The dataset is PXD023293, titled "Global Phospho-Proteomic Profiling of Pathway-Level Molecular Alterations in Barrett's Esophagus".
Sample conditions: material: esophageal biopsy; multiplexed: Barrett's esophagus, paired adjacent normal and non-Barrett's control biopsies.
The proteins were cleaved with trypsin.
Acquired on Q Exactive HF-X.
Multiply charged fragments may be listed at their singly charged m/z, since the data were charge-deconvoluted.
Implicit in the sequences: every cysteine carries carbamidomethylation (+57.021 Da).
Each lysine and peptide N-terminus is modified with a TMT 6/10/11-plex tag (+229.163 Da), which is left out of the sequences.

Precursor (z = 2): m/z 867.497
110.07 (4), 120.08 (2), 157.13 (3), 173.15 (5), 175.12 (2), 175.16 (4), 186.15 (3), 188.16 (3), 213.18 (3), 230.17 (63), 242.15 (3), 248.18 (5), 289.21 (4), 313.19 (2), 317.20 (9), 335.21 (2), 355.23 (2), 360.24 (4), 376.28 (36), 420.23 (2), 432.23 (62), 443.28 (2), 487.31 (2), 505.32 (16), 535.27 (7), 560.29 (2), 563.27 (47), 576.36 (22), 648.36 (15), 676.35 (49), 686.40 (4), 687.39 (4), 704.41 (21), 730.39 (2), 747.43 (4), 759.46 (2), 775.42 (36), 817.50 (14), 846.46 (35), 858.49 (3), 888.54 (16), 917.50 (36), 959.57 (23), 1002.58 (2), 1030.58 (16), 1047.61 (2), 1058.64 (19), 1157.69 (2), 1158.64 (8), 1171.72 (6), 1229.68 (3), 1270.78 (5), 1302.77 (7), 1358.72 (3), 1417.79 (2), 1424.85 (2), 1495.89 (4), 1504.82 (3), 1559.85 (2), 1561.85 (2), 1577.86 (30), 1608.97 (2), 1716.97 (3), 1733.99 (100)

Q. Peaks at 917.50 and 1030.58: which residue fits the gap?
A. The spacing of 113.08 matches leucine or isoleucine (L/I), whose residue mass is 113.08.

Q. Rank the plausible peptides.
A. SDMIVAAIQAEK (very high)

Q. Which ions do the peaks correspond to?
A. 1733.99 prec, 230.17 whole tag, 432.23 b2, 676.35 b4, 563.27 b3, 917.50 b7, 376.28 y1, 775.42 b5, 846.46 b6, 959.57 y7, 576.36 y3, 704.41 y4, 1058.64 y8, 505.32 y2, 1030.58 b8, 888.54 y6, 648.36 a4, 817.50 y5, 317.20 b1, 1158.64 b9, 1302.77 y10, 535.27 a3, 1171.72 y9, 687.39 y4-17, 747.43 a5, 289.21 a1, 686.40 y4-18, 1358.72 b11, 858.49 prec-18^2+, 1229.68 b10, 242.15 internal IQ, 1417.79 y11, 1002.58 a8, 355.23 internal IVAA, 487.31 y2-18, 313.19 internal AIQ

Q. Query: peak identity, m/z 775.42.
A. What appears at m/z 775.42 is b5, namely the first 5 residues (SDMIV), charge 1+.

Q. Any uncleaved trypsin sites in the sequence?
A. No missed cleavages.

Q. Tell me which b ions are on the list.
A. b1, b2, b3, b4, b5, b6, b7, b8, b9, b10 and b11.

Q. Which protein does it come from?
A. Histone H1.0 (H1-0, P07305), residues 29 to 40.